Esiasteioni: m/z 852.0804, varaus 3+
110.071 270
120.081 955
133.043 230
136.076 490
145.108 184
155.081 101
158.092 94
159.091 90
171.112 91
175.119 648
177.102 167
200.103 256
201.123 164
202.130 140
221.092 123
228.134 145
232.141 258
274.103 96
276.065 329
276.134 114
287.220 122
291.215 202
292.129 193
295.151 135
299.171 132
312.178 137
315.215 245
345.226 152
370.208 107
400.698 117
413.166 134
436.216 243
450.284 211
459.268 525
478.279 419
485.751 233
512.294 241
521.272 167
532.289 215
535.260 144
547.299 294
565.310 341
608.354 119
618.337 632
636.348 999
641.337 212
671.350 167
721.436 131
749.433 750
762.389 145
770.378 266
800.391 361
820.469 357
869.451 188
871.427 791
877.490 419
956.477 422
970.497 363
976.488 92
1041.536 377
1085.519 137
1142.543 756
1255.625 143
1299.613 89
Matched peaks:
y(1) +R: 175.119
y(2) +H: 312.178
y(4) +TV: 512.294
y(5) +E: 641.337
y(6) +E: 770.378
y(7) +V: 869.451
y(8) +S: 956.477
y(9) +E: 1085.519
y(10) +G: 1142.543
y(11) +I: 1255.625
b(1) +(itraq4)-G: 202.130
b(2) +L: 315.215
b(3) +Y: 478.279
b(4) +S: 565.310
b(5) +A: 636.348
b(6) +L: 749.433
b(7) +A: 820.469
b(8) +G: 877.490
b(11) +FC(cam)D: 1299.613
y(1)-NH3: 158.092
y(2)-NH3: 295.151
b(4)-H2O: 547.299
b(5)-H2O: 618.337
a(2): 287.220
a(3): 450.284
a(5): 608.354
a(6): 721.436
internal-IG: 171.112
internal-TV: 201.123
internal-GES: 274.103
internal-C(cam)D: 276.065
internal-AGF: 276.134
H immonium: 110.071
F immonium: 120.081
C(cam) immonium: 133.043
Y immonium: 136.076
tag ion: 145.108
Peptide: (itraq4)-GLYSALAGFC(cam)DIGESVEETVHR
Estimated probability: 0.99
Mods: an iTRAQ 4-plex tag on the N-terminus and carbamidomethylation on C10 | Formula: C108[13C]3H172N29[15N]O37S | Monoisotopic mass: 2553.2291 Da | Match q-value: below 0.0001 | From protein: NAD(P)H pyrophosphatase NUDT13, mitochondrial (Nudt13, Q8JZU0) | Residues: 223-244 | Neutral mass: 2553.219 Da | Residues whose order the peaks leave open: F9-D11, T19-V20

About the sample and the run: The sample comes from Mus musculus. Sample details: material: sperm; itraq mix: Cmtm4 knockout and wild type. The sample was digested using trypsin. Instrument: Q Exactive.